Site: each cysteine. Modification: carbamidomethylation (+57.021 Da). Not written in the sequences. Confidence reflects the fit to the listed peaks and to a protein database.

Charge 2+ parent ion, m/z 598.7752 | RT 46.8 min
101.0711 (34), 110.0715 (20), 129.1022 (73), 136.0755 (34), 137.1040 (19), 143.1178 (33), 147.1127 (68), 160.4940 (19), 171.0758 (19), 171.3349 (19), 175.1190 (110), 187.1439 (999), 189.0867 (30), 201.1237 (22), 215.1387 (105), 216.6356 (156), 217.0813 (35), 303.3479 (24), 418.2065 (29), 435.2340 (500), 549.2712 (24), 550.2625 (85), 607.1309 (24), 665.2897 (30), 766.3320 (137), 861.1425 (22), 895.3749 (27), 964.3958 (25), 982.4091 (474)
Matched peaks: y1 +R 175.1190 | y3 +PY 435.2340 | y4 +D 550.2625 | y5 +D 665.2897 | y6 +T 766.3320 | y7 +E 895.3749 | y8 +S 982.4091 | b2 +TI 215.1387 | y3-NH3 418.2065 | y8-H2O 964.3958 | a2 187.1439 | internal SE-CO 189.0867 | internal IS 201.1237 | internal SE 217.0813 | Imm-Y 136.0755
Potential peptides:
1. TISETDDPYR [almost certain, 99%]
PTMs: none
Formula: C50H77N13O21
Monoisotopic mass: 1195.5357 Da
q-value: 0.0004
Precursor neutral mass: 1195.536 Da
Stretches of unproven order: T1-I2, P8-Y9

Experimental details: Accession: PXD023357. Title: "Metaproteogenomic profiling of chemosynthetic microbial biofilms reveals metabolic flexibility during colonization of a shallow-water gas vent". Recorded for this sample: organism: microbial mat metagenome (Epsilon- and Gammaproteobacteria); material: filamentous microbial biofilm; setting: shallow-water marine gas vent, about 3 m depth; extract: total protein, Laemmli buffer and urea, in-gel trypsin digest; method: label-free nanoLC-MS/MS, C18, Q Exactive HF, data-dependent acquisition. Protein digestion was performed with trypsin.